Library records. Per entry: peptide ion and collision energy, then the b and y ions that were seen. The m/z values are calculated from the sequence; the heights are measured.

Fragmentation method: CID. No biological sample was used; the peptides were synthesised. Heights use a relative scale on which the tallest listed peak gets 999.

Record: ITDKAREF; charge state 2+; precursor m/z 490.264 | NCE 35
166.086 ... 100 <y1>
215.139 ... 110 <b2>
295.129 ... 10 <y2>
325.685 ... 150 <y5++>
330.166 ... 40 <b3>
343.203 ... 20 <b6++>
383.198 ... 350 <y6++>
407.725 ... 420 <b7++>
433.722 ... 999 <y7++>
451.230 ... 120 <y3>
458.261 ... 80 <b4>
522.267 ... 400 <y4>
529.298 ... 20 <b5>
650.362 ... 250 <y5>
685.399 ... 60 <b6>
765.389 ... 529 <y6>
814.442 ... 20 <b7>
866.437 ... 100 <y7>

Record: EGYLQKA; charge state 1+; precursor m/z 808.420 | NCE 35
346.208 ... 160 <y3>
350.135 ... 370 <b3>
459.293 ... 230 <y4>
463.219 ... 340 <b4>
591.277 ... 999 <b5>
622.356 ... 150 <y5>
679.377 ... 619 <y6>
719.372 ... 360 <b6>

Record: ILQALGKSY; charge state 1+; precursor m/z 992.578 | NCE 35
355.234 ... 130 <b3>
397.208 ... 70 <y3>
426.271 ... 280 <b4>
454.230 ... 170 <y4>
539.355 ... 330 <b5>
567.314 ... 140 <y5>
596.377 ... 300 <b6>
638.351 ... 150 <y6>
724.472 ... 270 <b7>
766.409 ... 70 <y7>
811.504 ... 999 <b8>
879.493 ... 30 <y8>

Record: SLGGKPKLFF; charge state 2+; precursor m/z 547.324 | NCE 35
166.086 ... 40 <y1>
201.123 ... 180 <b2>
258.145 ... 30 <b3>
313.155 ... 270 <y2>
315.166 ... 30 <b4>
390.244 ... 20 <y6++>
391.250 ... 10 <b8++>
418.755 ... 20 <y7++>
426.239 ... 20 <y3>
443.261 ... 70 <b5>
447.266 ... 999 <y8++>
464.784 ... 200 <b9++>
503.808 ... 150 <y9++>
651.386 ... 490 <y5>
668.409 ... 120 <b7>
779.481 ... 30 <y6>
781.493 ... 320 <b8>
836.503 ... 70 <y7>
893.524 ... 759 <y8>
928.561 ... 80 <b9>